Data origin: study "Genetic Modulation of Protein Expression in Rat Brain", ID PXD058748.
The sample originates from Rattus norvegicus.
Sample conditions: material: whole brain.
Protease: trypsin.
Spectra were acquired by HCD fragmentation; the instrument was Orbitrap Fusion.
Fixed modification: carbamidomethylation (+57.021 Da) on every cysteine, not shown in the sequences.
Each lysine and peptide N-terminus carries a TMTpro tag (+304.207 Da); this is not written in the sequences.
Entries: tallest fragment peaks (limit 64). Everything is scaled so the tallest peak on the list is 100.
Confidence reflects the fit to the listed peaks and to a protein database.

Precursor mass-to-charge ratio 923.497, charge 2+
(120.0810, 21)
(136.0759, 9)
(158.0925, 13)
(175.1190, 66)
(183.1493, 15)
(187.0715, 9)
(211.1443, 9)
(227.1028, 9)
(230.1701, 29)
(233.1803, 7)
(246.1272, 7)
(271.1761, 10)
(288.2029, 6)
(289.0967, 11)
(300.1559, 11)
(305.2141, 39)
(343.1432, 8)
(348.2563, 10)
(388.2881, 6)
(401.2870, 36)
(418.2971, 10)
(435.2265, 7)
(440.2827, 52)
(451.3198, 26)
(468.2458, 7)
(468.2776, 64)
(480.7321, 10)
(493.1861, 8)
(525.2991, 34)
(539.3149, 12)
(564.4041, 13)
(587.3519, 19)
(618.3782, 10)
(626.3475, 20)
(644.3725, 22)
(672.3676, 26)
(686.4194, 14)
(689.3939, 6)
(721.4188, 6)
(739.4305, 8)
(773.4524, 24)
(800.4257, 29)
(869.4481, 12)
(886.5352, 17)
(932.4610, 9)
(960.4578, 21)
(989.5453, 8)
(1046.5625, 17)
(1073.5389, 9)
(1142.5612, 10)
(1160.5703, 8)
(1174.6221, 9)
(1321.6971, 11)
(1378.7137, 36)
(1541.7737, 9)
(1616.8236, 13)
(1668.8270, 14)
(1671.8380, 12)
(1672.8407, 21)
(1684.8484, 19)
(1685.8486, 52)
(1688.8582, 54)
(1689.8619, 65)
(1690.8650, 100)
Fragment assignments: {"175.1190": "y1", "288.2029": "y2", "401.2870": "y3", "587.3519": "y5", "686.4194": "y6", "773.4524": "y7", "886.5352": "y8", "1046.5625": "y9", "1174.6221": "y10", "1321.6971": "y11", "1378.7137": "y12", "468.2776": "b1", "525.2991": "b2", "672.3676": "b3", "800.4257": "b4", "960.4578": "b5", "1073.5389": "b6", "1160.5703": "b7", "158.0925": "y1-NH3", "271.1761": "y2-NH3", "1142.5612": "b7-H2O", "1541.7737": "b11-NH3", "440.2827": "a1", "644.3725": "a3", "932.4610": "a5", "187.0715": "int(GE)", "289.0967": "int(QC)", "300.1559": "int(GEL)", "493.1861": "int(GFQC)", "120.0810": "immonium F", "136.0759": "immonium Y", "305.2141": "intact tag"}
Potential peptides:
  YGFQCISVGELLR: near certain
Chemical formula: C77[13C]7H133N19[15N]2O23S | Share of listed intensity explained: 53% | Backbone bonds with an ion: 11 of 12 | From protein: Adenylate kinase 5 (Ak5, A0A8I6GL77) | Species: Rattus norvegicus | Neutral mass: 1844.979 Da